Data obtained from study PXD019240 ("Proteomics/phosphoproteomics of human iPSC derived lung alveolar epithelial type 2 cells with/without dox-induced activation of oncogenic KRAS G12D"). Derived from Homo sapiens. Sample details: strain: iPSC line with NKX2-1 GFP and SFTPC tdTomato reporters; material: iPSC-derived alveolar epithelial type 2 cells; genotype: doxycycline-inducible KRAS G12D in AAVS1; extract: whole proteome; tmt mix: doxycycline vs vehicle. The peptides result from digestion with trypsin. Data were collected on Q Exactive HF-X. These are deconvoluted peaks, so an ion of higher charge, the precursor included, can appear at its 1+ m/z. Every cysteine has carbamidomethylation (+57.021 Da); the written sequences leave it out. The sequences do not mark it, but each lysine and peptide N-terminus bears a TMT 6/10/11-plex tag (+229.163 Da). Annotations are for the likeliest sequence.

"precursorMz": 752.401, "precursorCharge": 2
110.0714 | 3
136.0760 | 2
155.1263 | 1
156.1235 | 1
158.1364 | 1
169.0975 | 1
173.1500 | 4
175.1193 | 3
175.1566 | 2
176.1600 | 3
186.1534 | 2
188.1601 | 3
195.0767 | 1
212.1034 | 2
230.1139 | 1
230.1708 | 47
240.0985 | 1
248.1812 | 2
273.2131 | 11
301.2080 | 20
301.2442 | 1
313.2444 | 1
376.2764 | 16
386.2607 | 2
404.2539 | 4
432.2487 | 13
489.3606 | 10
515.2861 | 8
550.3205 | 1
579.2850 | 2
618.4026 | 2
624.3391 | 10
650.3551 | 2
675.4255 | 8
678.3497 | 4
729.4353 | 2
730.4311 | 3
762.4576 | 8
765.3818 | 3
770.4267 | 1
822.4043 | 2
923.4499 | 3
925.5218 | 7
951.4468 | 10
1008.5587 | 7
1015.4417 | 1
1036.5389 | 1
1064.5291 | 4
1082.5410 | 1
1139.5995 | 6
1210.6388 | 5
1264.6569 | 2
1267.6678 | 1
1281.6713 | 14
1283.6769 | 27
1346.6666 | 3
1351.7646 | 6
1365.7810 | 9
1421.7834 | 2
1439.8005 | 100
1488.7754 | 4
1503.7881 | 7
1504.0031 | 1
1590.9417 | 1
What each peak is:
mz,ion
230.17,intact tag
301.21,b1
376.28,y1
432.25,b2
273.21,a1
489.36,y2
951.45,b7-CH4SO
762.46,y5
515.29,b3-CH4SO
675.43,y4
1008.56,y7-CH4SO
925.52,y6
1139.60,y8-CH4SO
678.35,b4-CH4SO
1064.53,b8-CH4SO
404.25,a2
765.38,b5-CH4SO
618.40,y3
136.08,Y immonium
579.29,b3
822.40,b6-CH4SO
1015.44,b7
Leading candidate: AMM(ox)YSGELK, near certain
PTMs: oxidation on M3 | Share of listed intensity explained: 45% | Backbone bonds with an ion: 8 of 8 | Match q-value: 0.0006 | Source protein: Inosine-5'-monophosphate dehydrogenase 2 (IMPDH2, P12268) | Measured neutral mass: 1502.787 Da | Residues whose order the peaks leave open: none